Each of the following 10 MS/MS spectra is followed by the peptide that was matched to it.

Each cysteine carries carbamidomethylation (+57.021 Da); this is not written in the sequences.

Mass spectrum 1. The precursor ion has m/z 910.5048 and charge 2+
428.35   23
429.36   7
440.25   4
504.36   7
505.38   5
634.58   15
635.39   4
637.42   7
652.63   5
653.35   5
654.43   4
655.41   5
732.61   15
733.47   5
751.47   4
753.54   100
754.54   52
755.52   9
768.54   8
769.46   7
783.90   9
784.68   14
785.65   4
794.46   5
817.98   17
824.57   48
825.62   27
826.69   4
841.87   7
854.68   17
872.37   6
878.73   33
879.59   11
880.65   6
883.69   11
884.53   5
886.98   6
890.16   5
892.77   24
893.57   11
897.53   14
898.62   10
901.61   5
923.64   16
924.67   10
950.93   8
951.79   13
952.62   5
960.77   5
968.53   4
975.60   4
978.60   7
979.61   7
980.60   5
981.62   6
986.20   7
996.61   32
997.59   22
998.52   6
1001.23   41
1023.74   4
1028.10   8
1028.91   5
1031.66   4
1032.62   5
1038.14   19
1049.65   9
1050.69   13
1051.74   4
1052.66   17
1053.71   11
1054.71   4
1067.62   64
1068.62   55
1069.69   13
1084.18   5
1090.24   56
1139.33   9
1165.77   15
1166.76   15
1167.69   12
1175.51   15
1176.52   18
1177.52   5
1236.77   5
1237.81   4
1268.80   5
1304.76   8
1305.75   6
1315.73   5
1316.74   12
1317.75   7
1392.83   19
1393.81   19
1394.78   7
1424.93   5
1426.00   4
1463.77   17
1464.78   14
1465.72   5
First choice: NPALSTALEVAPEVPLAK, confident
Annotated peaks:
428.35 y4
753.54 y7
824.57 y8
923.64 y9
1052.66 y10
1165.77 y11
1236.77 y12
1424.93 y14
655.41 b7
768.54 b8
897.53 b9
996.61 b10
1067.62 b11
1392.83 b14
637.42 b7-H2O
751.47 b8-NH3
978.60 b10-H2O
979.61 b10-NH3
1049.65 b11-H2O
1050.69 b11-NH3
901.61 precursor-H2O²⁺
429.36 y4+i
754.54 y7+i
825.62 y8+i
898.62 b9+i
924.67 y9+i
980.60 b10-NH3+i
997.59 b10+i
1051.74 b11-NH3+i
1053.71 y10+i
1237.81 y12+i
1393.81 b14+i
1426.00 y14+i

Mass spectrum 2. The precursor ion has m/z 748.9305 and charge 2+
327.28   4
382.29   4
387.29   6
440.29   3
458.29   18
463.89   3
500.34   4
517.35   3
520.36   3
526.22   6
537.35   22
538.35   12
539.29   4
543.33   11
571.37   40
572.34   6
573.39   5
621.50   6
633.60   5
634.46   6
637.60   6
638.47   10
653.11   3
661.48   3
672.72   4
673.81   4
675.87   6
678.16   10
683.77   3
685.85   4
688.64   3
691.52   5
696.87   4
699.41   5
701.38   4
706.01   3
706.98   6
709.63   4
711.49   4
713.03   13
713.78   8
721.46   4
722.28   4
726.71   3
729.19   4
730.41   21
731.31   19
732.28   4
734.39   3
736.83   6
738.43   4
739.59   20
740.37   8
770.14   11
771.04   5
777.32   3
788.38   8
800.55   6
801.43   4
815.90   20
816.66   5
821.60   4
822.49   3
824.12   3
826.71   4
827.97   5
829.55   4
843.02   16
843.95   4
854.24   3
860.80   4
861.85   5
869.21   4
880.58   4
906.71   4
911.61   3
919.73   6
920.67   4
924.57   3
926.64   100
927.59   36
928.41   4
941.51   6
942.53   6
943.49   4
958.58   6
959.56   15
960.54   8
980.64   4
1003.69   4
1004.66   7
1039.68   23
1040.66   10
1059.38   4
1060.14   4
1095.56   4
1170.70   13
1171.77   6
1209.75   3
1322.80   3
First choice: AALAMLPQQSVVLR, confident
Annotated peaks:
387.29 y3
573.39 y5
701.38 y6
829.55 y7
926.64 y8
1039.68 y9
1170.70 y10
678.16 y12²⁺
327.28 b4
458.29 b5
571.37 b6
924.57 b9
1209.75 b12
1322.80 b13
440.29 b5-H2O
543.33 a6
572.34 b6+i
927.59 y8+i
1040.66 y9+i
1171.77 y10+i

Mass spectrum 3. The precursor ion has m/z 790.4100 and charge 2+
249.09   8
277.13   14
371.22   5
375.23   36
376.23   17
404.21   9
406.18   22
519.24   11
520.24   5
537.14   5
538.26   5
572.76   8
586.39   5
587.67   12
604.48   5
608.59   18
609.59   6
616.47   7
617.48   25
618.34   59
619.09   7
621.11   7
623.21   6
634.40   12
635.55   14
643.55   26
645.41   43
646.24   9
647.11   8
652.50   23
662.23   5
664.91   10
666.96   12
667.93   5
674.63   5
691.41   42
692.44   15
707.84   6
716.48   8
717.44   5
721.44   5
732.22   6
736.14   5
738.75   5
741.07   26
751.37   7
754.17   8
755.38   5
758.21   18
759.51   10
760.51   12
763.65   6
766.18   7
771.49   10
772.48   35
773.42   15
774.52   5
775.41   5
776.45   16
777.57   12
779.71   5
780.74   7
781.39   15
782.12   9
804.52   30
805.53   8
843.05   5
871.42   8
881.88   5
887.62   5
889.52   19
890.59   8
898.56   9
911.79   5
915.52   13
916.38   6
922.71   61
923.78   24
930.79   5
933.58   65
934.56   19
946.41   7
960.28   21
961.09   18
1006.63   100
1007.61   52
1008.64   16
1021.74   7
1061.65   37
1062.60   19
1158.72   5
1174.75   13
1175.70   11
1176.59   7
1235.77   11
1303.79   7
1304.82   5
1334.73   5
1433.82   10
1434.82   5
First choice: FEELKELGTESAVK, confident
Annotated peaks:
404.21 y4
634.40 y6
691.41 y7
804.52 y8
933.58 y9
1061.65 y10
1174.75 y11
1303.79 y12
652.50 y12²⁺
277.13 b2
406.18 b3
519.24 b4
776.45 b6
889.52 b7
946.41 b8
1176.59 b10
1334.73 b12
1433.82 b13
616.47 y6-H2O
915.52 y9-H2O
643.55 y12-H2O²⁺
759.51 b6-NH3
871.42 b7-H2O
1158.72 b10-H2O
249.09 a2
781.39 precursor-H2O²⁺
520.24 b4+i
692.44 y7+i
805.53 y8+i
890.59 b7+i
916.38 y9-H2O+i
934.56 y9+i
1062.60 y10+i
1175.70 y11+i
1304.82 y12+i
1434.82 b13+i

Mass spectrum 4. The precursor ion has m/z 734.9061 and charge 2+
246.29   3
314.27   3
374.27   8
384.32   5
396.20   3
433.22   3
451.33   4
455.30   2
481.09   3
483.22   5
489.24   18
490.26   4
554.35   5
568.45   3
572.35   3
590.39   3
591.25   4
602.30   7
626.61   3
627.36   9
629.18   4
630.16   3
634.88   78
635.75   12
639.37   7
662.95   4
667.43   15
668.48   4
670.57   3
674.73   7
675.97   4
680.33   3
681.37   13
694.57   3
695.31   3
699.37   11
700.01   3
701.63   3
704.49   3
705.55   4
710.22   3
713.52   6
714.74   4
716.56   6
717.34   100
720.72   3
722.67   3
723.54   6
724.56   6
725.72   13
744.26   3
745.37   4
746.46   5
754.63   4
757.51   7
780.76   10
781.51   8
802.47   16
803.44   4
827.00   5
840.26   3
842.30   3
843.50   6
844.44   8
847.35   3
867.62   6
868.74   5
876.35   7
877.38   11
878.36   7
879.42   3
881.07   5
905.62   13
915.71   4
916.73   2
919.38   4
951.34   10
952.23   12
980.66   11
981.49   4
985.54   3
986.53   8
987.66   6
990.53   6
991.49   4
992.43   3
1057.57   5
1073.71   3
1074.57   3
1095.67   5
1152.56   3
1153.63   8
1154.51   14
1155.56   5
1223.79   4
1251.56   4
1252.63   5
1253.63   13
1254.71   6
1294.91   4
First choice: AVAAVAALAELDQAR, confident
Annotated peaks:
246.29 y2
374.27 y3
489.24 y4
602.30 y5
802.47 y7
986.53 y9
1057.57 y10
699.37 y14²⁺
483.22 b6
554.35 b7
667.43 b8
867.62 b10
980.66 b11
1095.67 b12
1223.79 b13
384.32 a5
455.30 a6
725.72 precursor-H2O²⁺
490.26 y4+i
668.48 b8+i
803.44 y7+i
981.49 b11+i
987.66 y9+i

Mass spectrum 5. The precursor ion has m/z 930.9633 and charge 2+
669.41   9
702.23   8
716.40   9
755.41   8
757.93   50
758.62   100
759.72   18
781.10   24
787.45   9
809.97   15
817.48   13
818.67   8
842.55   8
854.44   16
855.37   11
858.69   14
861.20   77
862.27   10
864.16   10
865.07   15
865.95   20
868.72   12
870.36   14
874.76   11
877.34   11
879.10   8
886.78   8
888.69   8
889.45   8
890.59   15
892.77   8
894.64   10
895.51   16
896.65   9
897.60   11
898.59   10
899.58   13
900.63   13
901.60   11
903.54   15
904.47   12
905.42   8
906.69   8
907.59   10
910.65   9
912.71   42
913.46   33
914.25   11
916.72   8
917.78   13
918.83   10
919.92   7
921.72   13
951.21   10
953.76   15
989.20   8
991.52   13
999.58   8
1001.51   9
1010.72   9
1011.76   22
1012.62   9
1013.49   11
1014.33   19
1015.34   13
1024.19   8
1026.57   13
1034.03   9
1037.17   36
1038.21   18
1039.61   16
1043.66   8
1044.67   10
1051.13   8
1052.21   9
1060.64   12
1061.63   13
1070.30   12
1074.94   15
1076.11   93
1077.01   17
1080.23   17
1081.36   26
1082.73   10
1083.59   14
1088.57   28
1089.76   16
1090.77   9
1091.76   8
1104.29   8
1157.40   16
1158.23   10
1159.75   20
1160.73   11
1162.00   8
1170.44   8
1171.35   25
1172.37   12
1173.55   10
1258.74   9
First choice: SGGASATAVASAIEDAALNGK, fairly confident
Annotated peaks:
817.48 y8
1001.51 y10
1088.57 y11
1258.74 y13
702.23 b9
1044.67 b13
755.41 b10-H2O
1026.57 b13-H2O
818.67 y8+i
1089.76 y11+i

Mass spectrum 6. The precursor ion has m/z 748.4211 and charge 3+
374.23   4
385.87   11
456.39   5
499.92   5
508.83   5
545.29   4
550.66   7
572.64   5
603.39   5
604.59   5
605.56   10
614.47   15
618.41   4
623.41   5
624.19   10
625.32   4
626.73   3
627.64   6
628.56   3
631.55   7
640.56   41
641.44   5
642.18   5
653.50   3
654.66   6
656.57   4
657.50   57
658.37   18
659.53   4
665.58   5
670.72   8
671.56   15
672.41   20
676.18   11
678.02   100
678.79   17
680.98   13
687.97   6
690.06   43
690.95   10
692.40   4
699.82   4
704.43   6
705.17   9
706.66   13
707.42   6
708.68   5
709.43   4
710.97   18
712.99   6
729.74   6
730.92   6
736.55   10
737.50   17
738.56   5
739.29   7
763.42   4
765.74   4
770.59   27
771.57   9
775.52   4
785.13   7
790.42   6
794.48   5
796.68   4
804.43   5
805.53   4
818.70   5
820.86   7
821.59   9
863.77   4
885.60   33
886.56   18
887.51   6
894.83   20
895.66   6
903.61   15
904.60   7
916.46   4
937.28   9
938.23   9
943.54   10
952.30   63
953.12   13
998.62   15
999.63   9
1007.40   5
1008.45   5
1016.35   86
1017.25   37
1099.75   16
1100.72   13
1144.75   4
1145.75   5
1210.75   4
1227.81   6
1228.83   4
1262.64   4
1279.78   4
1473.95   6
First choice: IVKDFTAQIQTLDIPGEVKK, confident
Annotated peaks:
657.50 y6
770.59 y7
385.87 y7²⁺
885.60 y8
1099.75 y10
894.83 y16²⁺
952.30 y17²⁺
1016.35 y18²⁺
678.02 y18³⁺
710.97 y19³⁺
456.39 b4
603.39 b5
704.43 b6
775.52 b7
903.61 b8
1144.75 b10
623.41 b11²⁺
1473.95 b13
737.50 b13²⁺
605.56 y11-H2O²⁺
614.47 y11²⁺ or b11-H2O²⁺
998.62 y9 or b9-H2O
658.37 y6+i
771.57 y7+i
904.60 b8+i
1100.72 y10+i

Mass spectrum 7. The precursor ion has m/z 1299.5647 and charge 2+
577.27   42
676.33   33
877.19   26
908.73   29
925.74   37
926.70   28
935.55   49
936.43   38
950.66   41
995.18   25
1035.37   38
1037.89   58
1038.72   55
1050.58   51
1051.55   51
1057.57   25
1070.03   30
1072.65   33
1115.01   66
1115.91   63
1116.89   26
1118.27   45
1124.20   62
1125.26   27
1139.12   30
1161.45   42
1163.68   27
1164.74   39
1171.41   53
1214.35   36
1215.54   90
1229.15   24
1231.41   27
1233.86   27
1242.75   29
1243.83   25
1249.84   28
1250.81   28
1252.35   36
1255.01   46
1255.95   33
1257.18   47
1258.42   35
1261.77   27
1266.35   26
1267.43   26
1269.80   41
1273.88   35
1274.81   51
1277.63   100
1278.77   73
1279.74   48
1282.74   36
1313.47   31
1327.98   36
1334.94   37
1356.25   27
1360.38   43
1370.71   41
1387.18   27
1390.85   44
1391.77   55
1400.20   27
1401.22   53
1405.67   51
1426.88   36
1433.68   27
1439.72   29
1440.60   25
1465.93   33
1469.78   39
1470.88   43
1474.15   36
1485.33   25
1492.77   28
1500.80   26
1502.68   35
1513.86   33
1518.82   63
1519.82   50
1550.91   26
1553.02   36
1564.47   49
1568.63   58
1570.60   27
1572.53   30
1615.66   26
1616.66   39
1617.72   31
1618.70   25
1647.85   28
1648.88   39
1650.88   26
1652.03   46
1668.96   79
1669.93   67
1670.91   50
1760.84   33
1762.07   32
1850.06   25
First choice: YNSCPSELEQLNLDCVVTGEDR, fairly confident
Annotated peaks:
577.27 y5
676.33 y6
935.55 y8
1050.58 y9
1163.68 y10
1277.63 y11
1390.85 y12
1518.82 y13
1647.85 y14
1760.84 y15
1500.80 y13-H2O
1278.77 y11+i
1519.82 y13+i

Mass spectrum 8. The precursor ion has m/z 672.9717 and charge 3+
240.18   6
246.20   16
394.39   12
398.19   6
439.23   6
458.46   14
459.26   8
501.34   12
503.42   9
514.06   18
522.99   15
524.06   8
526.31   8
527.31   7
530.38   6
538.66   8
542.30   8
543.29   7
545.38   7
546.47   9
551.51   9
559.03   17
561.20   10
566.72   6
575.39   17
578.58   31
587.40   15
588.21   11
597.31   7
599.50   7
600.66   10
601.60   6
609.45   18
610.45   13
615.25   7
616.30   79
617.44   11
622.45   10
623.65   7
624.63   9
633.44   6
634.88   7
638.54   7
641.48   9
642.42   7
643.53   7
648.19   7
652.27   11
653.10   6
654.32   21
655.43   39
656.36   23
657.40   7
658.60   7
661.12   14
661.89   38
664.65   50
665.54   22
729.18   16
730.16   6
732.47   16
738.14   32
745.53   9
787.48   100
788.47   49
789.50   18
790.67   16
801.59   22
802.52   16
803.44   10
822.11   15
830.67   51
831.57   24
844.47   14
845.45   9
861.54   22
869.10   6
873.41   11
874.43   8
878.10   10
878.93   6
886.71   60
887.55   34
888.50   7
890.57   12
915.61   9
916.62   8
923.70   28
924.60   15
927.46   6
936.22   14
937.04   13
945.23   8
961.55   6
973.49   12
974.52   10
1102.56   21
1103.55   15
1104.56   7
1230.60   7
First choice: GNWGKEGDEEKPEGEEVK, confident
Annotated peaks:
246.20 y2
561.20 y5
787.48 y7
394.39 y7²⁺
915.61 y8
458.46 y8²⁺
522.99 y9²⁺
587.40 y10²⁺
738.14 y13²⁺
830.67 y15²⁺
923.70 y16²⁺
844.47 b8
973.49 b9
1102.56 b10
1230.60 b11
664.65 b12²⁺
886.71 b16²⁺
936.22 b17²⁺
624.63 b17³⁺
578.58 y10-H2O²⁺
398.19 b4-NH3
526.31 b5-NH3
654.32 b6-H2O or y17³⁺
655.43 b12-H2O²⁺ or b6-NH3
788.47 y7+i
845.45 b8+i
1103.55 b10+i

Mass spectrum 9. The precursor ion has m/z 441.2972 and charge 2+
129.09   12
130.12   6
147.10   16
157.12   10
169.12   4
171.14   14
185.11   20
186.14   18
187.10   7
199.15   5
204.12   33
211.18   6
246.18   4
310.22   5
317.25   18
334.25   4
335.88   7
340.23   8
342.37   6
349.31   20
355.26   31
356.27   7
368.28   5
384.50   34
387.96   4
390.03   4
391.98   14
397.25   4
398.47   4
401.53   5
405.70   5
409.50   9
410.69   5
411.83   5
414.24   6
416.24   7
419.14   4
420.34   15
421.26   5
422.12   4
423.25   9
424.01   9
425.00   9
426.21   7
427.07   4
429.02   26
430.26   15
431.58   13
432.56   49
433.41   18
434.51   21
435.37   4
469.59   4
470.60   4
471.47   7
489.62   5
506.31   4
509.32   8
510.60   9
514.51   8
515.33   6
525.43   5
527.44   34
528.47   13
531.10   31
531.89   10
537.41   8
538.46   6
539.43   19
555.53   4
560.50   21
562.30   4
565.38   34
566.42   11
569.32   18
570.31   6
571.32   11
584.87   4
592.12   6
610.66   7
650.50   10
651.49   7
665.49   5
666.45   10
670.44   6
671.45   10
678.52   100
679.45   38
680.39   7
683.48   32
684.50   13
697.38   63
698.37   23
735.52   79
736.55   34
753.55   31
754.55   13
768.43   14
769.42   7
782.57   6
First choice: VVRPLLGK, confident
Annotated peaks:
147.10 y1
204.12 y2
317.25 y3
527.44 y5
683.48 y6
782.57 y7
391.98 y7²⁺
199.15 b2
355.26 b3
565.38 b5
678.52 b6
735.52 b7
129.09 y1-H2O
666.45 y6-NH3
171.14 a2
537.41 a5
650.50 a6
432.56 precursor-H2O²⁺
356.27 b3+i
528.47 y5+i
566.42 b5+i
679.45 b6+i
684.50 y6+i
736.55 b7+i

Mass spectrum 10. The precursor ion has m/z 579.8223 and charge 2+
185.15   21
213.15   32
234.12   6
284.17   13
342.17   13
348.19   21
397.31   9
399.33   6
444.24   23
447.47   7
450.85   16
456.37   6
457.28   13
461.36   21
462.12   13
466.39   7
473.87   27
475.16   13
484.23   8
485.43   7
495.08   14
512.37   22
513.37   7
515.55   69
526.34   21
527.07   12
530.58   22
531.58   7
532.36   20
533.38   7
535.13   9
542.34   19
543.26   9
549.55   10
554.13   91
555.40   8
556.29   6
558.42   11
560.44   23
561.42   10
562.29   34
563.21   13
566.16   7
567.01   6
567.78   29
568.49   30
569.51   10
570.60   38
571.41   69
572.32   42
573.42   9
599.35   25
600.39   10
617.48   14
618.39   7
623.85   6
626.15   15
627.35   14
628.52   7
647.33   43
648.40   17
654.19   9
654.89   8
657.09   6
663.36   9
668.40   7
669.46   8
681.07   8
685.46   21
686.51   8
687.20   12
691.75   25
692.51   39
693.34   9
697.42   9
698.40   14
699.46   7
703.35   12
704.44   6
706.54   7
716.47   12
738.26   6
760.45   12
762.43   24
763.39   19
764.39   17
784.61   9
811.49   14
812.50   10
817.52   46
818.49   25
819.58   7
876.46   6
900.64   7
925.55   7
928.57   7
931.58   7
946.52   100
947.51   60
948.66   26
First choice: VLEGLDALNSK, fairly confident
Annotated peaks:
234.12 y2
348.19 y3
461.36 y4
532.36 y5
647.33 y6
760.45 y7
817.52 y8
946.52 y9
473.87 y9²⁺
213.15 b2
342.17 b3
399.33 b4
512.37 b5
698.40 b7
811.49 b8
925.55 b9
444.24 y4-NH3
928.57 y9-H2O
185.15 a2
570.60 precursor-H2O²⁺
513.37 b5+i
533.38 y5+i
648.40 y6+i
699.46 b7+i
818.49 y8+i
947.51 y9+i

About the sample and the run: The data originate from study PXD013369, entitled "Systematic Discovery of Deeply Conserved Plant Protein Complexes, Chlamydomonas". The sample was sourced from Chlamydomonas reinhardtii. Sample conditions: run type: fraction series; strain: UTEX 2337 (cell wall-less); material: whole cells; extract: nuclear extract (CelLytic PN kit); method: size exclusion fractionation (BioSep-SEC-s4000), Orbitrap Fusion; fraction: 34. Digestion protease: trypsin. Expect fragment mass errors of up to 0.5 m/z.